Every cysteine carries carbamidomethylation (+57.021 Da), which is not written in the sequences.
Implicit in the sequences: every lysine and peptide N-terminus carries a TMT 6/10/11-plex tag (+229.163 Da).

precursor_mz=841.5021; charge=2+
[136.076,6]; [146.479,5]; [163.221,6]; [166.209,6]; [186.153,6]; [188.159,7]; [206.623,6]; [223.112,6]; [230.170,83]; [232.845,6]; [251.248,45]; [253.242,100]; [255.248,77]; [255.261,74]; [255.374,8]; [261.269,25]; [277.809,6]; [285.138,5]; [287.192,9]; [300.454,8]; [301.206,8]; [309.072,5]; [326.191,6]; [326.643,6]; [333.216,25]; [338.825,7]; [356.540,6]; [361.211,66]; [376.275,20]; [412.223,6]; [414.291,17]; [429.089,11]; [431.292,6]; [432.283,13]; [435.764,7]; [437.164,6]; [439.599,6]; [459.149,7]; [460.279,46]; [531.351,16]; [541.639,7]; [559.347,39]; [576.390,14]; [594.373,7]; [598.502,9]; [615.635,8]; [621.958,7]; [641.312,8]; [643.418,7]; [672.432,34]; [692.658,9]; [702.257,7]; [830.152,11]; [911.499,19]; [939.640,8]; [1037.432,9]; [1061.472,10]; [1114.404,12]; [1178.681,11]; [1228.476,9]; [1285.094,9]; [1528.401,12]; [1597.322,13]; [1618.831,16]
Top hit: MVVLVGYDTVK
Confidence: 99%
Modified residues: only the fixed ones
Elemental formula: C72[13C]8H134N14[15N]2O20S
Mass error: +0.4 ppm
Matched intensity: 36%
Bond coverage: 7 of 10
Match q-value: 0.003
Protein match: Cytochrome P450 2F5-like (A0A3Q2FQF3)
Protein positions: 74-84
Taxon: Cyprinodon variegatus
Annotation: 230.17 (intact tag), 361.21 (b1), 460.28 (b2), 559.35 (b3), 672.43 (b4), 333.22 (a1), 376.28 (y1), 911.50 (y6), 531.35 (a3), 576.39 (y3), 432.28 (a2), 136.08 (Imm-Y), 437.16 (int(GYDT))

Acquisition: The origin of the sample is Cyprinodon variegatus. Conditions of this sample: run type: fraction series; material: liver; sex: male; TMT mix: 5 ethinyl estradiol 100 ng/L pools and 5 solvent control (DMSO) pools; time: 7 days exposure. enzyme=trypsin. Spectra from LTQ Orbitrap Elite.